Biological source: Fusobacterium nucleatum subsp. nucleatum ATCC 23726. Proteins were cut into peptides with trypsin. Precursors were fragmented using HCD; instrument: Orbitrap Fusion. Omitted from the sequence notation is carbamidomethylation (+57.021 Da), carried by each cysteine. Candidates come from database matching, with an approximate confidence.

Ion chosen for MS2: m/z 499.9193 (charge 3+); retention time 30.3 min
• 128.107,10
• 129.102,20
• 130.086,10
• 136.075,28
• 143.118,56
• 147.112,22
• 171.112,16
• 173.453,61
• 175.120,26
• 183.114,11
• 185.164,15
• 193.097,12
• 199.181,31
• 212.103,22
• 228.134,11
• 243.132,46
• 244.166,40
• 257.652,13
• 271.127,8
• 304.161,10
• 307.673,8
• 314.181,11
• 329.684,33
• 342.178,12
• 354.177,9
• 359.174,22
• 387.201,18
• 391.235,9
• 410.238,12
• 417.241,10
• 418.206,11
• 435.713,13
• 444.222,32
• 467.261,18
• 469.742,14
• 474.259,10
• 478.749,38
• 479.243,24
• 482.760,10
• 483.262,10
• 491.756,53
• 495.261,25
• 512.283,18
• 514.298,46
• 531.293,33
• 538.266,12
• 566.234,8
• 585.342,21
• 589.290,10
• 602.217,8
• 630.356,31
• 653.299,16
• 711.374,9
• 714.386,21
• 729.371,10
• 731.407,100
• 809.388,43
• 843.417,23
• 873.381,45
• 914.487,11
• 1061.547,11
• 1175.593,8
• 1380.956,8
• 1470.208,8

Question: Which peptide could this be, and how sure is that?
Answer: GLGANVIGYDM(ox)FPK
Confidence in the match: 0.99

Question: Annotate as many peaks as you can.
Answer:
* 147.112 = y_1
* 244.166 = y_2
* 391.235 = y_3
* 538.266 = y_4
* 653.299 = y_5
* 873.381 = y_7
* 171.112 = b_2
* 228.134 = b_3
* 512.283 = b_6
* 129.102 = y_1-H2O
* 130.086 = y_1-NH3
* 809.388 = y_7-CH4SO
* 495.261 = b_6-NH3
* 143.118 = a_2
* 342.178 = int(GANV)
* 136.075 = imm(Y)

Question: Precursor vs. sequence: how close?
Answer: Expected m/z 499.9184; deviation +1.8 ppm.

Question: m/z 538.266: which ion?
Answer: Assignment for m/z 538.266: y_4, i.e. the last 4 residues (MFPK), charge 1+.